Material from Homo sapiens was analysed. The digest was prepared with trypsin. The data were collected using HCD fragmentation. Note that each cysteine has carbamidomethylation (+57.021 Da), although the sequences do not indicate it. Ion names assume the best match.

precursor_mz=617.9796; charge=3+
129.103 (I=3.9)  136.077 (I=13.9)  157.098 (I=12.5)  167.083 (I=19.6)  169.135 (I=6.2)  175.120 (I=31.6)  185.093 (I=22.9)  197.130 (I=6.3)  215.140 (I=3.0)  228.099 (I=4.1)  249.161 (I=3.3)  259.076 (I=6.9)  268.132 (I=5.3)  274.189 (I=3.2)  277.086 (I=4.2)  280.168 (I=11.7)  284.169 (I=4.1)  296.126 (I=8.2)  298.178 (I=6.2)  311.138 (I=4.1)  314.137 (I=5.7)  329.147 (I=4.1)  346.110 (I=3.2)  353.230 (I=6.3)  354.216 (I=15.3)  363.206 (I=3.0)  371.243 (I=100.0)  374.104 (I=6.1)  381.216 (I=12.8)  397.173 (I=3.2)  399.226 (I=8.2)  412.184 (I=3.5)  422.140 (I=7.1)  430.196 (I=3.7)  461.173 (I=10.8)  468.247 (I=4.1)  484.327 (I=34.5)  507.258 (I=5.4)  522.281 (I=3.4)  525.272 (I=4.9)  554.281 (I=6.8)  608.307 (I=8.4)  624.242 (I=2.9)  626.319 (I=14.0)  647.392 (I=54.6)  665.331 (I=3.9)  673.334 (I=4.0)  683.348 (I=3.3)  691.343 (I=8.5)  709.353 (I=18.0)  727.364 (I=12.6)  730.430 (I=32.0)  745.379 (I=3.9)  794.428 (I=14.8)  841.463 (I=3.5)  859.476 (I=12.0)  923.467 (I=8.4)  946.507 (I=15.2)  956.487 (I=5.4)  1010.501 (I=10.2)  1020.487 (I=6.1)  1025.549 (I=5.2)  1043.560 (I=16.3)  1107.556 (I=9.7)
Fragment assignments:
175.120 → y1
274.189 → y2
371.243 → y3
484.327 → y4
647.392 → y5
794.428 → y6
923.467 → y7
1010.501 → y8
1107.556 → y9
554.281 → y9 2+
727.364 → y13 2+
185.093 → b2
298.178 → b3
399.226 → b4
745.379 → b8
353.230 → y3-H2O
354.216 → y3-NH3
730.430 → y6-CH4SO
859.476 → y7-CH4SO
946.507 → y8-CH4SO
1043.560 → y9-CH4SO
522.281 → y9-CH4SO 2+
167.083 → b2-H2O
280.168 → b3-H2O
381.216 → b4-H2O
468.247 → b5-H2O
525.272 → b6-H2O
626.319 → b7-H2O
157.098 → a2
169.135 → internal PV-CO
197.130 → internal PV
215.140 → internal LT
259.076 → internal EM[Oxidation]-H2O
277.086 → internal EM[Oxidation]
296.126 → internal PSE-H2O
314.137 → internal PSE
461.173 → internal PSEM[Oxidation]
624.242 → internal PSEM[Oxidation]Y
136.077 → Imm-Y
First choice: PSLTSGTTPSEM[Oxidation]YLPVR
Confidence in the match: very strong, 99%
PTMs: oxidation on M12
Chemical formula: C80H130N20O28S
Calculated mass: 1850.9084 Da
Explained intensity: 82%
Backbone bonds with an ion: 12 of 16
Organism: Homo sapiens
Observed mass: 1850.917 Da
Stretches of unproven order: P1-S2, S5-T8